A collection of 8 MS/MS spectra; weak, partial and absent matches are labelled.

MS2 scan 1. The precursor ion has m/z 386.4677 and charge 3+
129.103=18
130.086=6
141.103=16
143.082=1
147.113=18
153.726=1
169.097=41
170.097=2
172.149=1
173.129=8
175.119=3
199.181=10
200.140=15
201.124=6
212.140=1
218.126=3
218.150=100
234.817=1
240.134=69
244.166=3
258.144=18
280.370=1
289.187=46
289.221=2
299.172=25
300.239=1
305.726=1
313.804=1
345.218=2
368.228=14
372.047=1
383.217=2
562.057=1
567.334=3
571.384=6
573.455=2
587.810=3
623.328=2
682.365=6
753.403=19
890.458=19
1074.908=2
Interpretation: no confident match

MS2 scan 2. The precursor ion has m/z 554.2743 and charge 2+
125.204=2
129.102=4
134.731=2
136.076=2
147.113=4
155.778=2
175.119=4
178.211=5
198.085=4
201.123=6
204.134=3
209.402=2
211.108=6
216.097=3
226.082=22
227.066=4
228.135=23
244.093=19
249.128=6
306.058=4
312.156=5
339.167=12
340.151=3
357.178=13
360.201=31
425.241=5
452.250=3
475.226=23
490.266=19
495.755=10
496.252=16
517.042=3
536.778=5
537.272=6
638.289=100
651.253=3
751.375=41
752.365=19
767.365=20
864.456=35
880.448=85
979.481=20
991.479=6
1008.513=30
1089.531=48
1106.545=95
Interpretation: QDIIYDANR
Match probability: 99%
Competing matches: n/a
PTMs: none
Protein: Neurexin-4 isoform X2 (LOC113501080, A0A7E5WB43)
Location: 638-646
Labelled peaks: 136.076 = immonium Y; 175.119 = y1; 216.097 = a2; 226.082 = b2-H2O; 227.066 = b2-NH3; 244.093 = b2; 339.167 = b3-H2O; 340.151 = b3-NH3; 357.178 = b3; 360.201 = y3; 452.250 = b4-H2O; 475.226 = y4; 638.289 = y5; 751.375 = y6; 864.456 = y7; 979.481 = y8

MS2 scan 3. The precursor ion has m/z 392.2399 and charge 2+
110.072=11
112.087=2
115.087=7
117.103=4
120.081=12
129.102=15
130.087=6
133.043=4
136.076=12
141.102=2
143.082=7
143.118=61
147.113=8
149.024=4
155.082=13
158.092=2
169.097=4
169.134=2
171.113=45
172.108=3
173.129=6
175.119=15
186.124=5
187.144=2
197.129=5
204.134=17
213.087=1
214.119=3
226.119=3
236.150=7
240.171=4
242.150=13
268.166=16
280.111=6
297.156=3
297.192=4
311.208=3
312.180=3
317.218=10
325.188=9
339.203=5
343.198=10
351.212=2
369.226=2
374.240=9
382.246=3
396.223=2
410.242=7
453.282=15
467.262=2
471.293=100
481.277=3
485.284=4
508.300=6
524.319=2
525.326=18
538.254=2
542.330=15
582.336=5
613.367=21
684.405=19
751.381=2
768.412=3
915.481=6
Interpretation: VAAAPGLGK
Match probability: 99%
Competing matches: n/a
PTMs: none
Labelled peaks: 115.087 = AA-CO internal; 129.102 = y1-H2O; 130.087 = y1-NH3; 141.102 = AP-CO internal; 143.082 = AA internal; 143.118 = a2; 147.113 = y1; 155.082 = PG internal; 169.097 = AP internal; 171.113 = b2; 186.124 = y2-H2O; 204.134 = y2; 214.119 = AAA internal; 226.119 = APG internal; 236.150 = y5^2; 242.150 = b3; 268.166 = PGL internal; 297.156 = AAPG internal; 317.218 = y3; 325.188 = PGLG internal; 339.203 = APGL internal; 374.240 = y4; 382.246 = a5; 410.242 = b5; 467.262 = b6; 471.293 = y5; 542.330 = y6; 613.367 = y7; 684.405 = y8

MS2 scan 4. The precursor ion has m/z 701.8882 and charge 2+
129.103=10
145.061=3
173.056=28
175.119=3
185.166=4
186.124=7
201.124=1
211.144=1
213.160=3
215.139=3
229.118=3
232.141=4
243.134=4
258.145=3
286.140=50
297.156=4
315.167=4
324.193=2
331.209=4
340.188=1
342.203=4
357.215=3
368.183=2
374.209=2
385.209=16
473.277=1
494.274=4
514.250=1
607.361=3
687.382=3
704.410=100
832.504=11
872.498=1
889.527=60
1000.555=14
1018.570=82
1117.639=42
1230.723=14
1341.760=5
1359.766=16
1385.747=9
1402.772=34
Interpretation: unidentified

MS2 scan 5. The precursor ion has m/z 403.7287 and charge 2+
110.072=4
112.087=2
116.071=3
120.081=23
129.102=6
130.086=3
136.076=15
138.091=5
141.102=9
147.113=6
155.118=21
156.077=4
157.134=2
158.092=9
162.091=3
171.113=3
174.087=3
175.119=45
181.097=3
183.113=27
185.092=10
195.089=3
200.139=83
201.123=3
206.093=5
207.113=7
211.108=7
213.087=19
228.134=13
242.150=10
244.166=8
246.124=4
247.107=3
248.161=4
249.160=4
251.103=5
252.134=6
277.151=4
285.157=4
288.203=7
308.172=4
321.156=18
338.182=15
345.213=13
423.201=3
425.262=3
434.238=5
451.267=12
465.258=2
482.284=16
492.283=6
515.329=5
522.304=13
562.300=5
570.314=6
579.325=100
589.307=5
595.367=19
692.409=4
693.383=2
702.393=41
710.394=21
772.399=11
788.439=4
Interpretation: NLGALYR
Match probability: 98%
Competing matches: n/a
PTMs: none
Labelled peaks: 112.087 = immonium R-NH3; 136.076 = immonium Y; 158.092 = y1-NH3; 171.113 = LG internal; 175.119 = y1; 200.139 = a2; 211.108 = b2-NH3; 228.134 = b2; 242.150 = LGA internal; 285.157 = b3; 321.156 = y2-NH3; 338.182 = y2; 434.238 = y3-NH3; 451.267 = y3; 522.304 = y4; 562.300 = y5-NH3; 579.325 = y5; 692.409 = y6

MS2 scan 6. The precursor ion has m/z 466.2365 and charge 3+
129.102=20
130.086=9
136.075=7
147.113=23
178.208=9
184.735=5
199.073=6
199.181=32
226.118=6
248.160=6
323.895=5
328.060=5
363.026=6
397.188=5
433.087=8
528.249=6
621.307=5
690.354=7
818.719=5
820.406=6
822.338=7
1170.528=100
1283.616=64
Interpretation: LIDEERYETTK
Match probability: 95%
Competing matches: n/a
PTMs: none
Protein: RNA helicase (LOC113504108, A0A7E5WMR1)
Location: 1057-1067
Labelled peaks: 129.102 = y1-H2O; 130.086 = y1-NH3; 136.075 = immonium Y; 147.113 = y1; 199.181 = a2; 248.160 = y2; 528.249 = y8^2; 1170.528 = y9; 1283.616 = y10

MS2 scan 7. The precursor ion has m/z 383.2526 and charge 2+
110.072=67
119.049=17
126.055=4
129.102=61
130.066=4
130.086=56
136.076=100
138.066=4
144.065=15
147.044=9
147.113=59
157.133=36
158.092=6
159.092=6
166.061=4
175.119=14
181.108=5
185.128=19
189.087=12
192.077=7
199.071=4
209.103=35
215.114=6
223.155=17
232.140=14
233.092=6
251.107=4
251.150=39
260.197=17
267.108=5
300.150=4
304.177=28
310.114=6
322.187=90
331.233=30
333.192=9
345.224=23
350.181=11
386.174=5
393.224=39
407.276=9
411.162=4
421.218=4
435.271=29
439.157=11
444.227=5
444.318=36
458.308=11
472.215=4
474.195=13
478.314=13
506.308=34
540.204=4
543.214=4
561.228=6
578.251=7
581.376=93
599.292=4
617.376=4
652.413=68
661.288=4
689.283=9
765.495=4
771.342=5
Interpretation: IAHLALK
Match probability: 90%
Competing matches: n/a
PTMs: none
Labelled peaks: 110.072 = immonium H; 129.102 = y1-H2O; 130.086 = y1-NH3; 147.113 = y1; 157.133 = a2; 181.108 = AH-CO internal; 185.128 = b2; 209.103 = AH internal; 223.155 = HL-CO internal; 251.150 = HL internal; 260.197 = y2; 304.177 = b3-H2O; 322.187 = b3; 331.233 = y3; 393.224 = AHLA internal; 407.276 = a4; 435.271 = b4; 444.318 = y4; 478.314 = a5; 506.308 = b5; 581.376 = y5; 652.413 = y6; 765.495 = parent

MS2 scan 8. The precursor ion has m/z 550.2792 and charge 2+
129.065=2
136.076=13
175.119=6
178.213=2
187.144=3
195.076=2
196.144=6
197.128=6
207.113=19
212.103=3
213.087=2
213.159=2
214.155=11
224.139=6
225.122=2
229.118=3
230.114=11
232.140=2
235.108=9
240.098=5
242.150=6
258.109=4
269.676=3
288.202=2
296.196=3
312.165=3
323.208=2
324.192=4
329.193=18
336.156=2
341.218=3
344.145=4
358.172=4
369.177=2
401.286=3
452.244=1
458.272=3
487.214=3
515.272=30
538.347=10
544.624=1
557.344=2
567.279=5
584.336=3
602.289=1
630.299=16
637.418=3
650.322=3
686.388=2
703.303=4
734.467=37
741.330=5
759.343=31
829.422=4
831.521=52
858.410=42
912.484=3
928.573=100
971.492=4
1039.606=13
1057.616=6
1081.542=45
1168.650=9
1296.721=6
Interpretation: QLVEDWPGR
Match probability: 99%
Competing matches: n/a
PTMs: none
Labelled peaks: 175.119 = y1; 214.155 = a2; 224.139 = b2-H2O; 225.122 = b2-NH3; 232.140 = y2; 242.150 = b2; 312.165 = y3-NH3; 323.208 = b3-H2O; 324.192 = b3-NH3; 329.193 = y3; 341.218 = b3; 344.145 = VED internal; 515.272 = y4; 567.279 = b5-H2O; 630.299 = y5; 741.330 = y6-H2O; 759.343 = y6; 858.410 = y7; 971.492 = y8

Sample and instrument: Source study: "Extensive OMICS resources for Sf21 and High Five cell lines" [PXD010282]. The study's record names Spodoptera frugiperda and Trichoplusia ni. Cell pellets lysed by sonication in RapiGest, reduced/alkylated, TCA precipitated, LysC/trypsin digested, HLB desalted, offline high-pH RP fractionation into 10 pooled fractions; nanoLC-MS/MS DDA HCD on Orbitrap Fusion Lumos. The protein sample was treated with trypsin for digestion. Fragments with a clear isotope pattern were recalculated as singly charged ions.